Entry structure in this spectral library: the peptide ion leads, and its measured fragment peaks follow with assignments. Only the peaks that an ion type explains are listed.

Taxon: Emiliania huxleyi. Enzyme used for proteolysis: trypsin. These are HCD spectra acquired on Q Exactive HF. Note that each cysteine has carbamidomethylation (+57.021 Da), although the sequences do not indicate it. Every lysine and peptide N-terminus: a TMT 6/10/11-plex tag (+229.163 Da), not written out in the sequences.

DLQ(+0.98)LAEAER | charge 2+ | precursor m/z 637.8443
102.055 = 887 [Imm-E]
112.087 = 819 [Imm-R-17]
157.109 = 660 [y(1)-18]
158.093 = 2333 [y(1)-17]
173.092 = 871 [internal-AE-28]
175.119 = 9999 [y(1)]
183.077 = 204 [internal-AE-18]
185.129 = 347 [internal-LA]
201.087 = 1858 [internal-AE]
230.170 = 6313 [intact tag]
243.134 = 771 [internal-LQ(+0.98)]
272.124 = 532 [internal-AEA]
287.135 = 814 [y(2)-17]
304.162 = 444 [y(2)]
314.171 = 437 [internal-Q(+0.98)LA]
345.197 = 5175 [b(1)]
358.173 = 522 [y(3)-17]
375.199 = 3066 [y(3)]
430.287 = 1034 [a(2)]
458.281 = 2251 [b(2)]
504.241 = 339 [y(4)]
559.329 = 1031 [a(3)]
575.277 = 609 [y(5)]
587.324 = 6625 [b(3)]
672.413 = 416 [a(4)]
688.362 = 1077 [y(6)]
700.408 = 3383 [b(4)]
771.445 = 2116 [b(5)]
817.406 = 330 [y(7)]
872.493 = 413 [a(6)]
900.488 = 1899 [b(6)]
930.490 = 3020 [y(8)]
971.524 = 397 [b(7)]
Chance of being right: 0.99

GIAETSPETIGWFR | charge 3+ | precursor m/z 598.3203
102.055 = 1755 [Imm-E]
120.081 = 3581 [Imm-F]
157.097 = 599 [internal-SP-28]
158.093 = 1592 [y(1)-17]
159.092 = 4074 [Imm-W]
167.082 = 1455 [internal-SP-18]
175.119 = 4472 [y(1)]
185.092 = 1157 [internal-SP]
199.108 = 6259 [internal-PE-28]
216.113 = 892 [internal-GW-28]
227.103 = 5776 [internal-PE]
230.171 = 9999 [intact tag]
244.108 = 1687 [internal-GW]
287.192 = 4067 [b(1)]
305.161 = 2627 [y(2)-17]
310.140 = 3208 [internal-PET-18]
322.188 = 1494 [y(2)]
328.151 = 1864 [internal-PET]
372.281 = 3645 [a(2)]
400.276 = 9071 [b(2)]
443.318 = 1244 [a(3)]
471.313 = 8637 [b(3)]
508.267 = 959 [y(3)]
548.262 = 770 [y(4)-17]
565.289 = 7289 [y(4)]
572.361 = 1896 [a(4)]
600.356 = 7240 [b(4)]
673.409 = 840 [a(5)]
678.373 = 1959 [y(5)]
683.393 = 3193 [b(5)-18]
701.404 = 2187 [b(5)]
760.440 = 789 [a(6)]
770.425 = 1212 [b(6)-18]
779.420 = 3347 [y(6)]
788.436 = 1523 [b(6)]
890.453 = 1324 [y(7)-18]
908.463 = 1900 [y(7)]
1005.516 = 1271 [y(8)]
Chance of being right: 0.99

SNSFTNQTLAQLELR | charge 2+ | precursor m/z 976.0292
112.087 = 596 [Imm-R-17]
120.081 = 1188 [Imm-F]
158.093 = 1128 [y(1)-17]
175.119 = 3557 [y(1)]
187.144 = 323 [internal-TL-28]
197.129 = 276 [internal-TL-18]
200.103 = 573 [internal-AQ]
215.139 = 749 [internal-TL]
225.124 = 257 [internal-LE-18]
230.170 = 9999 [intact tag]
243.134 = 570 [internal-LE]
271.177 = 774 [y(2)-17]
288.203 = 3755 [y(2)]
313.187 = 224 [internal-LAQ]
317.202 = 2445 [b(1)]
326.146 = 246 [internal-TNQ-18]
344.157 = 219 [internal-TNQ]
403.251 = 717 [a(2)]
431.245 = 1334 [b(2)]
490.282 = 1533 [a(3)]
500.267 = 261 [b(3)-18]
518.278 = 2203 [b(3)]
637.351 = 1308 [a(4)]
647.337 = 288 [b(4)-18]
665.346 = 1200 [b(4)]
766.395 = 725 [b(5)]
880.435 = 337 [b(6)]
943.557 = 254 [y(8)]
1008.497 = 637 [b(7)]
1091.529 = 218 [b(8)-18]
Chance of being right: 0.99

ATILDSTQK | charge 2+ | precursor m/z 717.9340
187.144 = 372 [internal-TI-28]
215.139 = 118 [internal-TI]
230.171 = 9999 [intact tag]
273.213 = 1648 [a(1)]
301.208 = 2507 [b(1)]
358.265 = 107 [y(1)-18]
374.260 = 811 [a(2)]
376.276 = 2369 [y(1)]
384.245 = 586 [b(2)-18]
402.255 = 3152 [b(2)]
487.309 = 274 [y(2)-17]
487.345 = 831 [a(3)]
497.329 = 421 [b(3)-18]
504.335 = 474 [y(2)]
515.340 = 1488 [b(3)]
600.430 = 114 [a(4)]
605.383 = 466 [y(3)]
628.424 = 525 [b(4)]
692.414 = 1855 [y(4)]
743.451 = 1667 [b(5)]
807.441 = 497 [y(5)]
830.483 = 203 [b(6)]
913.521 = 103 [b(7)-18]
920.526 = 607 [y(6)]
1033.609 = 116 [y(7)]
1059.592 = 114 [b(8)]
1134.658 = 337 [y(8)]
Chance of being right: 0.99

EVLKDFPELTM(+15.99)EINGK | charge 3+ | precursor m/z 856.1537
120.081 = 903 [Imm-F]
197.129 = 355 [internal-LT-18]
215.140 = 361 [internal-LT]
227.103 = 487 [internal-PE]
230.171 = 9999 [intact tag]
331.218 = 1153 [a(1)]
340.187 = 331 [internal-PEL]
359.213 = 1976 [b(1)]
376.276 = 2505 [y(1)]
430.287 = 565 [a(2)]
433.298 = 1606 [y(2)]
458.282 = 1131 [b(2)]
464.816 = 446 [b(4)^2]
522.329 = 5869 [b(5)^2]
547.341 = 2046 [y(3)]
571.366 = 569 [b(3)]
586.376 = 312 [internal-LKD]
595.864 = 1417 [b(6)^2]
660.425 = 822 [y(4)]
708.912 = 1166 [b(8)^2]
789.467 = 473 [y(5)]
872.506 = 651 [y(6)-64]
973.551 = 624 [y(7)-64]
1043.651 = 709 [b(5)]
Chance of being right: 0.99